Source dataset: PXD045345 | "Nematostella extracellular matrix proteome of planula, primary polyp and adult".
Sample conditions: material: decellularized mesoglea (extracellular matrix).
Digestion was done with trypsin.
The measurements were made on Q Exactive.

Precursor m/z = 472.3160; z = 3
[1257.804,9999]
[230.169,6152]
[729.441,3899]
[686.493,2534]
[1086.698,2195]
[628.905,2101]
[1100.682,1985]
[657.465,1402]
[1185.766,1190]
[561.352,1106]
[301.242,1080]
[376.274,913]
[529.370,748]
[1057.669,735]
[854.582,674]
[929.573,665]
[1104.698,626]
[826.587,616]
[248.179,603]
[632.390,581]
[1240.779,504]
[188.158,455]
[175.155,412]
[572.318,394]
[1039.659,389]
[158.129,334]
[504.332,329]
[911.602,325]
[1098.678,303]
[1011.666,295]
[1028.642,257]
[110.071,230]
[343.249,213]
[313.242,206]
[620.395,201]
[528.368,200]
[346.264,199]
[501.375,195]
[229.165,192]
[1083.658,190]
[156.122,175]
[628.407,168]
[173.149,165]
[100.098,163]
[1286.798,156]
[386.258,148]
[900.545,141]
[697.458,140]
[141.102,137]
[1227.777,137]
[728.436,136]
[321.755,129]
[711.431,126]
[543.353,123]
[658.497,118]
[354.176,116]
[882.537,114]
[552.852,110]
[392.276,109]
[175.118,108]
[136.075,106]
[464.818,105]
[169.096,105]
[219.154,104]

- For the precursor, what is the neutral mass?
  First m/z − 1.00728, then × 3: 1413.926 Da.

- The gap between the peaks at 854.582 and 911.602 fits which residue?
  Gap: 57.020 | Match: glycine (G) | Residue mass: 57.021

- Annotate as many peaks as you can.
  230.169: tag ion, 301.242: a1, 354.176: int(PAGQ), 376.274: y1, 392.276: b3 2+, 504.332: y2, 561.352: y3, 632.390: y4, 658.497: a2, 686.493: b2, 729.441: y5, 826.587: a4, 854.582: b4, 911.602: b5, 1011.666: a6, 1039.659: b6, 1086.698: y6

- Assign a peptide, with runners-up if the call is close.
  [TMT6plex]-VK[TMT6plex]PAGQK[TMT6plex]
P(correct): 99%

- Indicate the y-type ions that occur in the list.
  y1, y2, y3, y4, y5 and y6.

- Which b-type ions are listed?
  b2, b3, b4, b5 and b6.